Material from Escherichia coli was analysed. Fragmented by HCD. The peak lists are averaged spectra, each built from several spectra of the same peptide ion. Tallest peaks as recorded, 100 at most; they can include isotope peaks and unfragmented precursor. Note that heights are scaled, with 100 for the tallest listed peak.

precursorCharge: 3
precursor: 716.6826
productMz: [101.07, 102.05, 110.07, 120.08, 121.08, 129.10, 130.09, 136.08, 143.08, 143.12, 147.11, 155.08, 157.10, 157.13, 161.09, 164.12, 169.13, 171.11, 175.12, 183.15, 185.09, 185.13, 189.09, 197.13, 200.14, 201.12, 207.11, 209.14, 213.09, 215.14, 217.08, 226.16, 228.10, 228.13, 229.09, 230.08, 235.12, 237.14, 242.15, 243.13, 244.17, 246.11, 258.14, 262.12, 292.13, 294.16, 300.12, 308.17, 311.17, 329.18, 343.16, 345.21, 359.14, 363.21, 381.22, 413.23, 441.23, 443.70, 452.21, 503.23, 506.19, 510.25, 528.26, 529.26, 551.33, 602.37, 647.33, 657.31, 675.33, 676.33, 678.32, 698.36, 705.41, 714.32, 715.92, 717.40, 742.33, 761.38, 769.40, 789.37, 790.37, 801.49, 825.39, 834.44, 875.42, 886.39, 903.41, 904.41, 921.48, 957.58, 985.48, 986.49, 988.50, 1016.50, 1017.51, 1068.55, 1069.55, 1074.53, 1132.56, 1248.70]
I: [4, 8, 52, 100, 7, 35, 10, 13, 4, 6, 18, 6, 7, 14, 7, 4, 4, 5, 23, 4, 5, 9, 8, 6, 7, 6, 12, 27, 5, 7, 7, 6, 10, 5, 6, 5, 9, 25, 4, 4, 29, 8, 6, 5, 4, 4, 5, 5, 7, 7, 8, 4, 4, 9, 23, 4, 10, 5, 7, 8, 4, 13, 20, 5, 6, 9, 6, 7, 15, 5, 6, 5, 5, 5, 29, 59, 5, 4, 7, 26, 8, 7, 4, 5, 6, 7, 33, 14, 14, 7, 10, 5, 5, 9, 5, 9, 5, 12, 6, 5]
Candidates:
- HVGFSFNNLFSEAM[Oxidation]AVHPK | 0.99
PTMs: oxidation on M14 | Elemental formula: C98H142N26O27S | Calculated mass: 2147.0258 Da | Matched intensity: 67% | Bonds covered: 15 of 18 | From protein: Cation/acetate symporter ActP (actP, P32705) | Taxon: Escherichia coli | Order not shown by the fragments: H1-V2, S11-E12, A15-V16
Ion assignments: imm. E (102.05), imm. H (110.07), imm. F (120.08), imm. F iso1 (121.08), y1-18 (129.10), y1-17 (130.09), internal-AV-28 (143.12), y1 (147.11), internal-VG (157.10), internal-AV (171.11), internal-SE-28 (189.09), internal-NL-28 (200.14), a2 (209.14), internal-SE (217.08), y2-18 (226.16), internal-NL (228.13), internal-NN (229.09), internal-HP (235.12), b2 (237.14), y2 (244.17), internal-FN (262.12), internal-GFS (292.13), b3 (294.16), internal-AVH (308.17), y3-18 (363.21), y3 (381.22), a4 (413.23), b4 (441.23), b8-17^2 (443.70), b8^2 (452.21), b5-18 (510.25), b5 (528.26), b5 iso1 (529.26), y5 (551.33), a6 (647.33), b6-18 (657.31), b6 (675.33), b6 iso1 (676.33), y6 (698.36), y7-64 (705.41), a7 (761.38), y7 (769.40), b7 (789.37), b7 iso1 (790.37), y8-64 (834.44), a8 (875.42), b8-17 (886.39), b8 (903.41), b8 iso1 (904.41), y9-64 (921.48), y9 (985.48), y9 iso1 (986.49), a9 (988.50), b9 (1016.50), b9 iso1 (1017.51), y10-64 (1068.55), y10-64 iso1 (1069.55), precursor^2 (1074.53)